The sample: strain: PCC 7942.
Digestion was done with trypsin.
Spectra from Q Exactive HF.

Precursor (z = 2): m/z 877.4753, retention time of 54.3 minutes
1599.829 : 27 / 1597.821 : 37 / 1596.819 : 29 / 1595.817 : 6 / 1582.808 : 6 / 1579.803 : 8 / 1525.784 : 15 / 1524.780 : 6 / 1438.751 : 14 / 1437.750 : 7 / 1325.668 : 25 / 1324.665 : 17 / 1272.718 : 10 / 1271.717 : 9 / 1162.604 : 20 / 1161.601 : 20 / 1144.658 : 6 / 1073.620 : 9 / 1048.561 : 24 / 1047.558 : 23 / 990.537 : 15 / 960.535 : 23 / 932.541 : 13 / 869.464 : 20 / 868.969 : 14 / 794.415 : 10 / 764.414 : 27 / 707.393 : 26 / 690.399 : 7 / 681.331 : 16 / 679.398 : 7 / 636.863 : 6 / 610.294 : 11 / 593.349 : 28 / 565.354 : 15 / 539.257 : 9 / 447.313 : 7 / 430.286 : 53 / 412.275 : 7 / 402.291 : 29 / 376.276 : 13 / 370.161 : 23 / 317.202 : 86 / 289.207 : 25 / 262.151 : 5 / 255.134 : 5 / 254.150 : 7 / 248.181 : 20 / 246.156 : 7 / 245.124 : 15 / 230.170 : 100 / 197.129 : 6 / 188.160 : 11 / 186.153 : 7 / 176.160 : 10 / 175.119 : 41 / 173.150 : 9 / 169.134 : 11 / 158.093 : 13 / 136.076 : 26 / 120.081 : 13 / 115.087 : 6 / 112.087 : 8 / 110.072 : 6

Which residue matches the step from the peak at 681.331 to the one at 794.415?
The gap amounts to 113.084; the matching residue is leucine or isoleucine (L/I) at residue mass 113.084.

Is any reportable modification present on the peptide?
Yes - a TMT 6/10/11-plex tag on the N-terminus.

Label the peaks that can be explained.
175.119 (y1), 262.151 (y2), 539.257 (y5), 610.294 (y6), 681.331 (y7), 794.415 (y8), 990.537 (y10), 1047.558 (y11), 1161.601 (y12), 1324.665 (y13), 1437.750 (y14), 317.202 (b1), 430.286 (b2), 593.349 (b3), 707.393 (b4), 764.414 (b5), 960.535 (b7), 1073.620 (b8), 1144.658 (b9), 1272.718 (b11), 158.093 (y1-NH3), 245.124 (y2-NH3), 412.275 (b2-H2O), 289.207 (a1), 402.291 (a2), 565.354 (a3), 679.398 (a4), 932.541 (a7), 868.969 (parent-NH3 2+), 169.134 (internal PV-CO), 197.129 (internal PV), 254.150 (internal GPV), 112.087 (immonium R-NH3), 136.076 (immonium Y), 230.170 (intact tag), 869.464 (parent-NH3 2+ isotope), 1048.561 (y11 isotope), 1162.604 (y12 isotope), 1325.668 (y13 isotope)

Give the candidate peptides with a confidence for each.
(tmt)-SLYNGPVIAAGGYSR - firm

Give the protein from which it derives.
NADH:flavin oxidoreductases Old Yellow Enzyme family-like (Synpcc7942_0473, Q31R14), residues 290 to 304; the same sequence is also encoded elsewhere (other genes: 1).

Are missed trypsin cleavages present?
Missed sites: 0.